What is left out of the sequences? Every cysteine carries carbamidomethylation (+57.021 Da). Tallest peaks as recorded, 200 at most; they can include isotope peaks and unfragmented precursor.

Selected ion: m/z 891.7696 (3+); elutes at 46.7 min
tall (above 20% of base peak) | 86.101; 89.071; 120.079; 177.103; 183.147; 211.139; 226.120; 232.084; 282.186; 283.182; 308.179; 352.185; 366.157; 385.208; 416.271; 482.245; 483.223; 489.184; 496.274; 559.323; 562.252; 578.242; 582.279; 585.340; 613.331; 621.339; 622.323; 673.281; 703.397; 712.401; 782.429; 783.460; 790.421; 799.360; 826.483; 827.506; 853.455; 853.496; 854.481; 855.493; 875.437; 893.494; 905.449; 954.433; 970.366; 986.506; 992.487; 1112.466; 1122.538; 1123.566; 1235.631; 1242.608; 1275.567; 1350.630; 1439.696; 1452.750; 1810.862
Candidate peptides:
1) IRDN[Deamidated]IVAAHFGEDLEEIEGFLER 80%
Measured neutral mass: 2672.287 Da
Fragment matches: 120.079 -> immonium F; 482.245 -> b4-H2O; 483.223 -> b4-NH3; 496.274 -> b9++; 585.340 -> a5; 613.331 -> b5; 621.339 -> y5; 712.401 -> b6; 826.483 -> a8; 854.481 -> b8; 1439.696 -> b13; 1810.862 -> b16

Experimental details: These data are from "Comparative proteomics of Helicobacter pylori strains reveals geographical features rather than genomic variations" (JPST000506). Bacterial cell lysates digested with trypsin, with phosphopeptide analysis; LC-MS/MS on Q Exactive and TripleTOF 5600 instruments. The sample: organism: Helicobacter pylori. Digestion protease: trypsin.